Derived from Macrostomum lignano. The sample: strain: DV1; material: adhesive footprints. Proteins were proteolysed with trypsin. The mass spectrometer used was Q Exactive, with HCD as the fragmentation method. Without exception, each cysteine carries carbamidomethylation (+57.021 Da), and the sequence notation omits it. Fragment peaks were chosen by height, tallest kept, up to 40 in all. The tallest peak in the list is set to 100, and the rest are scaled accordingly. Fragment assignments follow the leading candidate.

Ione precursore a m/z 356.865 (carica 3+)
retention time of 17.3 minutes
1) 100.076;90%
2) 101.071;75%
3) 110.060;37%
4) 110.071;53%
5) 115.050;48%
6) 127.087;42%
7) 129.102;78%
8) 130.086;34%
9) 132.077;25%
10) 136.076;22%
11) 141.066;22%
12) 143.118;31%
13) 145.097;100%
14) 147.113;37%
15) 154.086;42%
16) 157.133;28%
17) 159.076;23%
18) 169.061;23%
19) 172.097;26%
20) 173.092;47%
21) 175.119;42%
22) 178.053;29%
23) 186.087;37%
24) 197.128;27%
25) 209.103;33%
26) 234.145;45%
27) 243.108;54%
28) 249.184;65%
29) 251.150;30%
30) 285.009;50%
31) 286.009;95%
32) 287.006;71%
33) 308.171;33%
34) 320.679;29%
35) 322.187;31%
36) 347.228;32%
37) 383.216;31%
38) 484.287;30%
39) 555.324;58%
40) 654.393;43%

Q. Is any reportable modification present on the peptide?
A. No, there is none to report.

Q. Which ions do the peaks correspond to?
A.
101.071  imm. Q
110.071  imm. H
129.102  y1-H2O
130.086  y1-NH3
145.097  a2
147.113  y1
173.092  b2
234.145  y2
243.108  int(GGQ)
308.171  int(VAH)
322.187  int(AHL)
347.228  y3
383.216  y7-NH3++
484.287  y4
555.324  y5
654.393  y6

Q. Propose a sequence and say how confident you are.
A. ATGGQVAHLSK
Match probability: 99%
Alternative assignments: none